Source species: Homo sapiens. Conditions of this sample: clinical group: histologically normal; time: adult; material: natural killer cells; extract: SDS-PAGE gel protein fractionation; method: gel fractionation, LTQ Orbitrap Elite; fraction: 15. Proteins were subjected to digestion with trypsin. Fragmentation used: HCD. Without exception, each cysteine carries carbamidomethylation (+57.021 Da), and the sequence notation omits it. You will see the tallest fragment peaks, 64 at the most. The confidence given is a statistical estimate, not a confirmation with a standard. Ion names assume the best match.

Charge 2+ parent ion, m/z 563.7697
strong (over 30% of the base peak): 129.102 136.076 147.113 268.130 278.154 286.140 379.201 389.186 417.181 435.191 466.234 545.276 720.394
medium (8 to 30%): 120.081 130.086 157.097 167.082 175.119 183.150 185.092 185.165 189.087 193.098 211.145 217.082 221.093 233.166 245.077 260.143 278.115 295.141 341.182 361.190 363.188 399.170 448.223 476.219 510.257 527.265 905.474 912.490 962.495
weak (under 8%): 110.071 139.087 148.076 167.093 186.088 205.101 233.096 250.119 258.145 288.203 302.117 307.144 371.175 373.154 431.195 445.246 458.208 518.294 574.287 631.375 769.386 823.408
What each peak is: Imm-Y 136.076, y6 720.394, y1 147.113, y1-H2O 129.102, b2 221.093, y4 510.257, y3 363.188, y9 962.495, Imm-F 120.081, b3 278.115, a2 193.098, y1-NH3 130.086, y8 905.474, int PLFSE 574.287, a3 250.119, int PLFS 445.246, y2-H2O 258.145
Proposed peptide: YGGQPLFSEK selected as M+1 - high
Mods: none | Monoisotopic mass: 1124.5502 Da | Bonds covered: 7 of 9 | Protein match: Heterogeneous nuclear ribonucleoprotein U-like protein 2 (HNRNPUL2, Q1KMD3) | Position in protein: 264-273 | Organism: Homo sapiens | Neutral mass: 1125.525 Da (M+1 peak) | Order not shown by the fragments: P5-L6, S8-E9